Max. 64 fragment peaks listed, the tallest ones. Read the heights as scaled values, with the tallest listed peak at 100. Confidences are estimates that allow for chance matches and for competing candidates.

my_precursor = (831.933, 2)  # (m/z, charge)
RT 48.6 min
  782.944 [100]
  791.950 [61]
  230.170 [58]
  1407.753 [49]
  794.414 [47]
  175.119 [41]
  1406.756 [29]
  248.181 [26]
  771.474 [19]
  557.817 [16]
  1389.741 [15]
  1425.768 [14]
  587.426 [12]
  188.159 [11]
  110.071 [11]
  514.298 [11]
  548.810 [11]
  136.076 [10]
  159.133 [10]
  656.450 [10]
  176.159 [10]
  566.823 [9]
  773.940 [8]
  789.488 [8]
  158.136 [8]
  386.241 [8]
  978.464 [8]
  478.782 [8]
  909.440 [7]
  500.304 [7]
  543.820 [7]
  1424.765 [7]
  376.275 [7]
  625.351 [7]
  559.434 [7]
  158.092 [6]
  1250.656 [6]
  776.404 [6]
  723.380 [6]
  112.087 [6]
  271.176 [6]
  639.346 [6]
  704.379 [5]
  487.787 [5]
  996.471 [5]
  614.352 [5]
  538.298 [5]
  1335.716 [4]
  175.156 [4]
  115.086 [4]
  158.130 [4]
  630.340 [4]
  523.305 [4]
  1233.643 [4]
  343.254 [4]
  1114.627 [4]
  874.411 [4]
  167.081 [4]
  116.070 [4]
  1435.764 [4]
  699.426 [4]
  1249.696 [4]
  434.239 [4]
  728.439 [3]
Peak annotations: 175.119 (y1), 538.298 (y4), 723.380 (y6), 794.414 (y7), 909.440 (y8), 587.426 (b1), 158.092 (y1-NH3), 271.176 (y2-NH3), 434.239 (y3-NH3), 776.404 (y7-H2O), 978.464 (y9-H3PO4), 656.450 (b2-H3PO4), 771.474 (b3-H3PO4), 478.782 (b5-H3PO4++), 514.298 (b6-H3PO4++), 1114.627 (b7-H3PO4), 557.817 (b7-H3PO4++), 639.346 (b8-H3PO4++), 559.434 (a1), 782.944 (precursor-H3PO4++), 112.087 (imm. R-NH3), 136.076 (imm. Y), 230.170 (whole tag)
Call: [+229.1629]-K[+229.1629]S[+79.9663]DANASYLR (99%)
Modifications: a TMT 6/10/11-plex tag on the N-terminus, a TMT 6/10/11-plex tag on K1 and phosphorylation on S2
Calculated monoisotopic mass: 1661.8544 Da
Share of listed intensity explained: 49%
Cleavages seen: 6 of 9
Protein match: Ankyrin-3 (ANK3, Q12955)
Position in protein: 38-47
Taxon: Homo sapiens
Neutral mass: 1661.851 Da

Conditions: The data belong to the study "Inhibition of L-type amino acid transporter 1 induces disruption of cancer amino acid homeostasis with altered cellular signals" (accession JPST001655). Source organism: Homo sapiens. The sample: material: biliary tract cancer cells; strain: KKU-213; time: 30 min; extract: Fe(III)-IMAC phosphopeptide enrichment. The digest was prepared with trypsin. Instrument of acquisition: Q Exactive.